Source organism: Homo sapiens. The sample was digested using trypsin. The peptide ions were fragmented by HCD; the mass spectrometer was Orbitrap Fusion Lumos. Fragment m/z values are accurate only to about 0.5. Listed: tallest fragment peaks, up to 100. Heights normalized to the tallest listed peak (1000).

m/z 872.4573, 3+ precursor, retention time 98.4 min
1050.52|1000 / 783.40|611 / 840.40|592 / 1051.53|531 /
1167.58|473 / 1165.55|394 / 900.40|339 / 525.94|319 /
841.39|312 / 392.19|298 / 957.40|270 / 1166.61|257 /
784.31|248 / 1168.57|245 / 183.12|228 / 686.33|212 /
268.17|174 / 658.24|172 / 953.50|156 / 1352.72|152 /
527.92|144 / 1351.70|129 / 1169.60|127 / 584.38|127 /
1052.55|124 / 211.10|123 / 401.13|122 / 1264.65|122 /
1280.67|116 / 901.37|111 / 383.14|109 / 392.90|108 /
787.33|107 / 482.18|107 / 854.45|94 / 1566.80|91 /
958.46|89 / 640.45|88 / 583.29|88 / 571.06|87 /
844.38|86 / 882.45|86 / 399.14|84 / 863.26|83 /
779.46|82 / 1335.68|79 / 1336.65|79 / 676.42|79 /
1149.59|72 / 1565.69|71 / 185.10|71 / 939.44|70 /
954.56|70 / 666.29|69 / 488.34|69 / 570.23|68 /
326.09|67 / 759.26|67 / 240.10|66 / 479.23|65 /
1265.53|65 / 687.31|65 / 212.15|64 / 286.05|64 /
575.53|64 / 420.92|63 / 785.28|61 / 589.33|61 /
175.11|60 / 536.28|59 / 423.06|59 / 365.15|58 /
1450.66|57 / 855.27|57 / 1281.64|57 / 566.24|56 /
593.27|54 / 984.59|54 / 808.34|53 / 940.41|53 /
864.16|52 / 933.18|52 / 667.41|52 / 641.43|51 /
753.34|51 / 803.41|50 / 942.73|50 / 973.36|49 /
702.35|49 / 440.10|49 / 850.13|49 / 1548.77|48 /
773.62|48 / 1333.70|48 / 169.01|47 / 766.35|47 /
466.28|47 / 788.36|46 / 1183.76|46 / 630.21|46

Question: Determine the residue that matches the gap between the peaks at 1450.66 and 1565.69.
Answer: The gap equals 115.03 and corresponds to aspartate (D), which has a residue mass of 115.03.

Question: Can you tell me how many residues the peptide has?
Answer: 26 residues in total.

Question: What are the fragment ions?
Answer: 1050.52 [y10] | 783.40 [y7] | 840.40 [y8] | 1051.53 [y10 iso1] | 1167.58 [b12] | 1165.55 [y11] | 900.40 [b9] | 525.94 [y10(2+)] | 841.39 [y8 iso1] | 392.19 [y7(2+)] | 957.40 [b10] | 1166.61 [y11 iso1] | 784.31 [y7 iso1] | 1168.57 [b12 iso1] | 183.12 [b4(2+)] | 686.33 [y6] | 658.24 [b7] | 953.50 [y9] | 527.92 [b11(2+)] | 1351.70 [b14] | 584.38 [b12(2+)] | 401.13 [y3] | 1264.65 [y12] | 1280.67 [b13] | 901.37 [b9 iso1] | 383.14 [y3-H2O] | 787.33 [b8] | 958.46 [b10 iso1] | 583.29 [y11(2+)] | 882.45 [b9-H2O] | 1335.68 [y13] | 1336.65 [y13 iso1] | 676.42 [b14(2+)] | 1149.59 [b12-H2O] | 1565.69 [b16] | 939.44 [b10-H2O] | 954.56 [y9 iso1] | 488.34 [y4] | 1265.53 [y12 iso1] | 687.31 [y6 iso1] | 589.33 [y5] | 175.11 [y1] | 365.15 [b4] | 1450.66 [b15] | 1281.64 [b13 iso1] | 940.41 [b10-H2O iso1] | 1333.70 [b14-H2O] | 766.35 [y7-NH3] | 788.36 [b8 iso1]

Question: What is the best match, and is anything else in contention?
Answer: FGCGPPVEIGPILAVDPLGPPTSPER - very strong

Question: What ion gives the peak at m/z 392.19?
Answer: m/z 392.19 is y7(2+): the last 7 residues (PPTSPER), charge 2+.

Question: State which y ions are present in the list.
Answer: y1, y3, y4, y5, y6, y7, y8, y9, y10, y11, y12 and y13.

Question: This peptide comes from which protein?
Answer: Titin (TTN, Q8WZ42), residues 16202 to 16227.

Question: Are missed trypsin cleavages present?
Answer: None were missed.